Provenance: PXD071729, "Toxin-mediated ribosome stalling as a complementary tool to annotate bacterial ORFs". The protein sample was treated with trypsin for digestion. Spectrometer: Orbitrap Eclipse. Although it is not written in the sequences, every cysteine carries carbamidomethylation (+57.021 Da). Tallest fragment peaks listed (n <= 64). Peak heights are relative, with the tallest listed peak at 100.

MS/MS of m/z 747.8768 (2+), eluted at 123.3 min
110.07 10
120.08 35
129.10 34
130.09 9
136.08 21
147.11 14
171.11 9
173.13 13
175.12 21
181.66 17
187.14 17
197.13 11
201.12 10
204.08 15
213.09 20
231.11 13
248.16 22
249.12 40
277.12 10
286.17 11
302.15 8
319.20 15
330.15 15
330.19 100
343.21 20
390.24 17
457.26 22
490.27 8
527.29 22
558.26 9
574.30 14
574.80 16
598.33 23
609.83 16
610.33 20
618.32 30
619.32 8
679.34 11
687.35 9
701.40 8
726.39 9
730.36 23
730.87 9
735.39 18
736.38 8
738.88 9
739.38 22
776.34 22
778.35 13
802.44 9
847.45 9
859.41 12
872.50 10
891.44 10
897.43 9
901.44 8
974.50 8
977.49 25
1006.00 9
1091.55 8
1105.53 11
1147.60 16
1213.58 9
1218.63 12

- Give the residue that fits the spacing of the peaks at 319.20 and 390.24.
  Delta = 71.04; match: alanine (A) (residue mass 71.04).

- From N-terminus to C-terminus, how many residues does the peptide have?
  Residue count: 14.

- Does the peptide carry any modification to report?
  No, none.

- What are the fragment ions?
  249.12 a(2), 120.08 immonium F, 129.10 y(1)-H2O, 977.49 y(9), 598.33 y(6), 527.29 y(5), 248.16 y(2), 610.33 y(12)^2 13C, 735.39 y(7), 390.24 y(4), 1147.60 y(11), 609.83 y(12)^2, 574.80 y(11)^2 13C, 319.20 y(3), 330.15 b(3)-H2O, 147.11 y(1), 574.30 y(11)^2, 1218.63 y(12), 1105.53 b(10), 277.12 b(2), 110.07 immonium H, 738.88 p-H2O^2, 130.09 y(1)-NH3, 897.43 b(8)

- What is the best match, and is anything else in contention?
  1. EFAGLNQHAHAATK (99%)

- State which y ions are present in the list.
  y1, y2, y3, y4, y5, y6, y7, y9, y11 and y12.

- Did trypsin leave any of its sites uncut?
  None.